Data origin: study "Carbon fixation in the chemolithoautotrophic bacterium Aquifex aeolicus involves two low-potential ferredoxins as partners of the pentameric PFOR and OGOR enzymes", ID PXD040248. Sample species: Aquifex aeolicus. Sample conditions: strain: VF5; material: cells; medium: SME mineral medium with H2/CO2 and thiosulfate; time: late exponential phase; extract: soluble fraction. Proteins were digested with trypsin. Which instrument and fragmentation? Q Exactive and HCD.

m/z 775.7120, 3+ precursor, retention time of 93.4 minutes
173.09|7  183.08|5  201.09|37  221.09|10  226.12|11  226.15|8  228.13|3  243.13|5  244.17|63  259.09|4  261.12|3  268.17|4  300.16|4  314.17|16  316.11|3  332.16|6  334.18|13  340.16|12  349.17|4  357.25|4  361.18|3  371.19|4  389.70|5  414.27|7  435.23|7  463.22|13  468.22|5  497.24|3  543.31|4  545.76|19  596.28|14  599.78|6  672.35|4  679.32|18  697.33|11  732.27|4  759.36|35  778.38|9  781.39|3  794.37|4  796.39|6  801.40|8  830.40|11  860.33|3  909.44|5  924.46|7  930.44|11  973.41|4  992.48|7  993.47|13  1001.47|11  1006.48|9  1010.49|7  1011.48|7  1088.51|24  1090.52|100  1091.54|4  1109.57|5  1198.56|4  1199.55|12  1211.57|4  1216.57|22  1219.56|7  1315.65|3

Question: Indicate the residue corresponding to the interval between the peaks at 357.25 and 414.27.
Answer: That is a gap of 57.02, so it matches glycine (G) (residue mass 57.02).

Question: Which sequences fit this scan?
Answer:
1. EAIPQGGGAQTVQSAEEEEGIPK [0.99]

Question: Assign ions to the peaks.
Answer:
m/z 173.09: a2
m/z 183.08: b2-18
m/z 201.09: b2
m/z 226.12: internal PQ
m/z 226.15: y2-18
m/z 228.13: internal VQ
m/z 244.17: y2
m/z 259.09: internal EE
m/z 268.17: internal GIP
m/z 300.16: internal EGI
m/z 314.17: b3
m/z 316.11: internal EEG
m/z 340.16: internal PQGG
m/z 357.25: y3
m/z 414.27: y4
m/z 468.22: internal PQGGGA
m/z 543.31: y5
m/z 599.78: y11-18(2+)
m/z 672.35: y6
m/z 781.39: b9
m/z 801.40: y7
m/z 909.44: b10
m/z 930.44: y8
m/z 992.48: b11-18
m/z 993.47: b11-17
m/z 1001.47: y9
m/z 1006.48: y20(2+)
m/z 1010.49: b11
m/z 1088.51: y10
m/z 1091.54: b12-18
m/z 1109.57: b12
m/z 1198.56: y11-18
m/z 1199.55: y11-17
m/z 1216.57: y11
m/z 1315.65: y12

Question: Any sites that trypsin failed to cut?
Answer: No missed cleavages.